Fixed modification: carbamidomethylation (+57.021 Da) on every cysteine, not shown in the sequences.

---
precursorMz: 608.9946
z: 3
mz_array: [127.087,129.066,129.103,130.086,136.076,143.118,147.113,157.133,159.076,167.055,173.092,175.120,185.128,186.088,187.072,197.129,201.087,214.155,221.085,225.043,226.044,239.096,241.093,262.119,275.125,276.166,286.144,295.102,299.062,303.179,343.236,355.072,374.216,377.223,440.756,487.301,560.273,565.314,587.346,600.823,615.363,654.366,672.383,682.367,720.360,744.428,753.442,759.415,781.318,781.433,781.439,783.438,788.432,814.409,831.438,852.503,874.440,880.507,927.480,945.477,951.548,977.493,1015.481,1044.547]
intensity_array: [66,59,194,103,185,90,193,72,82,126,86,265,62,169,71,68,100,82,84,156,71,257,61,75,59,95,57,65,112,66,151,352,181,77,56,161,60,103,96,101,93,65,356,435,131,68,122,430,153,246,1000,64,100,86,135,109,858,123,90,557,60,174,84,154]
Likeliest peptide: GNARPSVVVADSGQLAQR - 0.99
Modified residues: none
Formula: C75H129N27O26
Precursor error: +1.0 ppm
Intensity explained: 47%
Bond coverage: 11 of 17
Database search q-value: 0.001
Neutral mass: 1823.962 Da
Identified fragments: 874.440 = y8, 945.477 = y9, 682.367 = b7, 759.415 = y7, 672.383 = y6, 175.120 = y1, 781.433 = b8, 374.216 = y3, 186.088 = NA internal, 487.301 = y4, 1044.547 = y10, 880.507 = b9, 753.442 = a8, 852.503 = a9, 615.363 = y5, 159.076 = AD-CO internal, 157.133 = LA-CO internal, 187.072 = AD internal, 303.179 = y2, 654.366 = a7, 185.128 = LA internal, 951.548 = b10, 286.144 = VAD internal, 440.756 = b9++

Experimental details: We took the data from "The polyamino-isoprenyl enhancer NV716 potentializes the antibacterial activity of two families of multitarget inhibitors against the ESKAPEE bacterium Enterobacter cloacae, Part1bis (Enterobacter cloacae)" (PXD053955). Species: Enterobacter cloacae. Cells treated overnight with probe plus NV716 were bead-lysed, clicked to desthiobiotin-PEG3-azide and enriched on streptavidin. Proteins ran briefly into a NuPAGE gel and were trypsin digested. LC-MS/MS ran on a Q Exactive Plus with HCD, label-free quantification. Experimental condition: strain: ATCC 23355; material: cell lysate; extract: streptavidin enrichment of click-labelled proteins. Protein digestion was performed with trypsin. Spectrometer: Q Exactive Plus. Peaks come from MaxQuant's processed lists, in which most multiply charged fragments are given as 1+.